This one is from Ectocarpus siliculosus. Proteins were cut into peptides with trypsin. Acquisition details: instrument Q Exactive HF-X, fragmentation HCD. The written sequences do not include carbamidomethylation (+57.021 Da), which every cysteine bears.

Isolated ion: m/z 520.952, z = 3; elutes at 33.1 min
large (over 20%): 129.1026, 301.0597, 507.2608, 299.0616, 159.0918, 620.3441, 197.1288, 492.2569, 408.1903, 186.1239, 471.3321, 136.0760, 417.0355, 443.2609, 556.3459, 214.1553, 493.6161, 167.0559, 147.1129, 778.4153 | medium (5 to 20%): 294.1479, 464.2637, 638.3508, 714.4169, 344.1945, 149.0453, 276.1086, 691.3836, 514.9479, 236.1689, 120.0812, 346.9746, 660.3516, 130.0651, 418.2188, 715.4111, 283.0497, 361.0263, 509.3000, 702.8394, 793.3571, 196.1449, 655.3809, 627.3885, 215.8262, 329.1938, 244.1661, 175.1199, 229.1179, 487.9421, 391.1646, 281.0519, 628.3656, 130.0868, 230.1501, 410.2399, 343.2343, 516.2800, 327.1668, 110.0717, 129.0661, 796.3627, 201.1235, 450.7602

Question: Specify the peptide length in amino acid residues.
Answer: Residue count: 14.

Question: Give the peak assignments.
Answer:
- y1-H2O, 129.10
- y4, 507.26
- y5, 620.34
- y3, 408.19
- y4-CH4SO, 443.26
- y5-CH4SO, 556.35
- a2, 214.16
- y1, 147.11
- y7, 778.42
- y2, 294.15
- b6-NH3, 638.35
- y7-CH4SO, 714.42
- y3-CH4SO, 344.19
- y6, 691.38
- precursor-H2O+++, 514.95
- y12++, 660.35
- b5-NH3, 509.30
- b6, 655.38
- y3-NH3, 391.16
- y1-NH3, 130.09
- y2-CH4SO, 230.15
- b4-NH3, 410.24

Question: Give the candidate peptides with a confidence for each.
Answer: QLGKVEQSAIVNM[Oxidation]K (99%)

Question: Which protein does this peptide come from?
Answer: ATP synthase subunit b, chloroplastic (atpF, D1J795), residues 150 to 163.

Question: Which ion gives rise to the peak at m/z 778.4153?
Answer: The ion observed at m/z 778.4153 is y7. It represents the last 7 residues (SAIVNMK), charge 1+.